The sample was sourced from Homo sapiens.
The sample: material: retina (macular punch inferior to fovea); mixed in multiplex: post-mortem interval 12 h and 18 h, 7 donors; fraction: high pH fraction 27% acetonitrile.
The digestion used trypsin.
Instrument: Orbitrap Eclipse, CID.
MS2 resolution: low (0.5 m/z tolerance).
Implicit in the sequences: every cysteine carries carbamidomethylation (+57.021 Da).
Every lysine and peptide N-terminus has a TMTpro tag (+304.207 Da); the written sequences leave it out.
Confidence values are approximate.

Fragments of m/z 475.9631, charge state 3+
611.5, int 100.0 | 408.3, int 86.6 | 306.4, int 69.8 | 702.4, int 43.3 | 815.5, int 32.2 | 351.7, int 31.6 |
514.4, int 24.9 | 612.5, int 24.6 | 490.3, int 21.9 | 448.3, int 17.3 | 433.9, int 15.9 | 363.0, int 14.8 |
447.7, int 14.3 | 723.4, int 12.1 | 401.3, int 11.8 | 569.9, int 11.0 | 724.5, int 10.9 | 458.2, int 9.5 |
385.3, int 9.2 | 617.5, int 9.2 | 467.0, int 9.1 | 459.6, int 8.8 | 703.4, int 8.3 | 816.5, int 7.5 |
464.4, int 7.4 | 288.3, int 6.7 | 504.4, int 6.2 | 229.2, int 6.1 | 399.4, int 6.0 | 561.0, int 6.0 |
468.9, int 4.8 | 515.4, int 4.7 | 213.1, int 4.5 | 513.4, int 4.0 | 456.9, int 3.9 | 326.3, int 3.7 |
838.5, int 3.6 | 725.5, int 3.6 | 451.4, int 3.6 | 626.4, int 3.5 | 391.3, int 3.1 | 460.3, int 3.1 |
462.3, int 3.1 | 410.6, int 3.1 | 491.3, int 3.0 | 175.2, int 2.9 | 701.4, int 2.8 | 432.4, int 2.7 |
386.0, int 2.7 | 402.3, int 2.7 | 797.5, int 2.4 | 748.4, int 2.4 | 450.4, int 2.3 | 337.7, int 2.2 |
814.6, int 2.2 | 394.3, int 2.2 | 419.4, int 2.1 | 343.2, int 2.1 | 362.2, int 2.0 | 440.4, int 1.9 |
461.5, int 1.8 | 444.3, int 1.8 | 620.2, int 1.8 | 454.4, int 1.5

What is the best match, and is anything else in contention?
ANPDLPILIR
Estimated confidence: 99%

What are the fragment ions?
y1	175.2
y2	288.3
y5++	306.4
b4++	351.7
y6++	363.0
y3	401.3
y3 iso1	402.3
b5++	408.3
b6++	456.9
a2	462.3
y8++	468.9
b2	490.3
b2 iso1	491.3
b7++	513.4
y4	514.4
y4 iso1	515.4
b8++	569.9
y5	611.5
y5 iso1	612.5
b9-H2O++	617.5
b9++	626.4
b4	702.4
b4 iso1	703.4
b5-H2O	797.5
b5	815.5
b5 iso1	816.5

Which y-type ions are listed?
y1, y2, y3, y4, y5, y6 and y8.

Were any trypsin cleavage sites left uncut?
The peptide contains none.

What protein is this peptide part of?
NADH dehydrogenase [ubiquinone] 1 alpha subcomplex subunit 2 (NDUFA2, O43678), residues 47 to 56.